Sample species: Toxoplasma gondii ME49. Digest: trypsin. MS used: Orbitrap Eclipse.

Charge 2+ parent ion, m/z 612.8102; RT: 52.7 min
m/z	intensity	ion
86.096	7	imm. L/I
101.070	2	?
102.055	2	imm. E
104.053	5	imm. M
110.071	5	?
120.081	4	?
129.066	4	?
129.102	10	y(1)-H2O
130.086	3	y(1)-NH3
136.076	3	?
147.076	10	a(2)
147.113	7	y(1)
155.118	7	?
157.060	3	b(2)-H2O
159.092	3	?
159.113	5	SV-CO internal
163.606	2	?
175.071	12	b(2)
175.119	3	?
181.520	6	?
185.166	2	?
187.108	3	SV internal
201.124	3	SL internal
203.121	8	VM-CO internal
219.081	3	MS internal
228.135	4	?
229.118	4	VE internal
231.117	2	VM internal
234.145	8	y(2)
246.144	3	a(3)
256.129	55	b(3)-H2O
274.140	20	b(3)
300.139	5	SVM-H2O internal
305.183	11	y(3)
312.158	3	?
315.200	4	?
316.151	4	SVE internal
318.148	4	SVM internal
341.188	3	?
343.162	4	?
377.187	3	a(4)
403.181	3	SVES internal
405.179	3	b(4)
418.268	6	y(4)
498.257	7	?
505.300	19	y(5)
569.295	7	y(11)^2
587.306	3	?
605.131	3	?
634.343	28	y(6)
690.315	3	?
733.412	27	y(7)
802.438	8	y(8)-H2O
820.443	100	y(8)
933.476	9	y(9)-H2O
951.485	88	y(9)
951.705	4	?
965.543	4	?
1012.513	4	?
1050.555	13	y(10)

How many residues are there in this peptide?
The peptide has 12 residues.

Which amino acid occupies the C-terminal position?
Residue: lysine (K).

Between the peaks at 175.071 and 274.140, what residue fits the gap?
It works out to 99.069, which fits valine (V) (residue mass 99.068).

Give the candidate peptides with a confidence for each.
SSVMSVESLASK [99%]

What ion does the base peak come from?
The ion y(8) gives the peak at m/z 820.443; it corresponds to the last 8 residues (SVESLASK), charge 1+.

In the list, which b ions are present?
b2, b3 and b4.

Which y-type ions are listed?
y1, y2, y3, y4, y5, y6, y7, y8, y9, y10 and y11.